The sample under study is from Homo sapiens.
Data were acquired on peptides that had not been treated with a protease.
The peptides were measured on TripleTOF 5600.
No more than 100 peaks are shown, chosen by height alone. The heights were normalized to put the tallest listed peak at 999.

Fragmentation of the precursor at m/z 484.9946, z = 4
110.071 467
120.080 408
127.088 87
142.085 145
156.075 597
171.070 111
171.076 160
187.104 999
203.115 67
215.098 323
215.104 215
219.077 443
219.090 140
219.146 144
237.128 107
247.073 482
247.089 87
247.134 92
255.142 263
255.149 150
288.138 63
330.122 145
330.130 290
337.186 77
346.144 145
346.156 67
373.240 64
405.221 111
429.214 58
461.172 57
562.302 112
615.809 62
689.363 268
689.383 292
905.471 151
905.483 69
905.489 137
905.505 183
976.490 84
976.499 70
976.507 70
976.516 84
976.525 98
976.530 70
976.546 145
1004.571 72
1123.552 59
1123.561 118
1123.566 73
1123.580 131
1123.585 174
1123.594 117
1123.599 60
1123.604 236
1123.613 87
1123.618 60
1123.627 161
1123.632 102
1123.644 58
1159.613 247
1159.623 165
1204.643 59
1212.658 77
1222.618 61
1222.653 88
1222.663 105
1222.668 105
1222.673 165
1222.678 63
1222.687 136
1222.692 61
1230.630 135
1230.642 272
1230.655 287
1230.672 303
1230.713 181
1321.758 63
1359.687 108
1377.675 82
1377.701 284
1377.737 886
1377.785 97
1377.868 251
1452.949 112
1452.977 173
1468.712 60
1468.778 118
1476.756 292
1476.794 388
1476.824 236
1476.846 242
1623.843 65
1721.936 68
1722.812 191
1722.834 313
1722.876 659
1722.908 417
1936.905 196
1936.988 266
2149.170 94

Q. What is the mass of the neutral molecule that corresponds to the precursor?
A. Computed: 1935.949 Da. Method: (m/z − 1.00728) × 4.

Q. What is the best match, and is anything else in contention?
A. DVDMVFASFIRKASDVH (0.99)

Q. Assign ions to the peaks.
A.
- immonium H, 110.071
- immonium F, 120.080
- y1, 156.075
- a2, 187.104
- b2, 215.104
- y2, 255.142
- b3, 330.130
- int VDM, 346.144
- b4, 461.172
- y11 2+, 615.809
- y12 2+, 689.363
- y10, 1159.623
- y11-H2O, 1212.658
- y11, 1230.655
- y12-H2O, 1359.687
- y12, 1377.737
- y13, 1476.794
- y15, 1722.876